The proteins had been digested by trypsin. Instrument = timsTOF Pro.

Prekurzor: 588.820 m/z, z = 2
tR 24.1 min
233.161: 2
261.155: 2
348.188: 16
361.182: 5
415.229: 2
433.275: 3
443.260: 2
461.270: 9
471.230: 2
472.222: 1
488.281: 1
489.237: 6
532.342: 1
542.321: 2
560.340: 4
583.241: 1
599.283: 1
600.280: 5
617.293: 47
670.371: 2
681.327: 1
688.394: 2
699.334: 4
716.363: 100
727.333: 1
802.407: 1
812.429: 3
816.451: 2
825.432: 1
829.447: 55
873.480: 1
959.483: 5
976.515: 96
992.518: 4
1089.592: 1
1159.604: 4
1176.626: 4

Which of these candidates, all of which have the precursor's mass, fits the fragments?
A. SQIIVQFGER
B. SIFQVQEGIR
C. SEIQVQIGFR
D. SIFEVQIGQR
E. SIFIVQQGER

Answer E: SIFIVQQGER. Ion types: b and y; matched: 4 for A, 5 for B, 1 for C, 5 for D and 14 for E.

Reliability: 99%
Annotated peaks:
233.16 internal IF-CO
261.16 internal IF
348.19 b3+
361.18 y3+
415.23 y7++
433.28 a4+
443.26 b4-H2O+
461.27 b4+
471.23 y4-H2O+
488.28 internal FIVQ
489.24 y4+
532.34 a5+
542.32 b5-H2O+
560.34 b5+
599.28 y5-H2O+
600.28 y5-NH3+
617.29 y5+
688.39 b6+
699.33 y6-NH3+
716.36 y6+
812.43 y7-NH3+
816.45 b7+
829.45 y7+
873.48 b8+
959.48 y8-NH3+
976.52 y8+
1089.59 y9+
1176.63 p+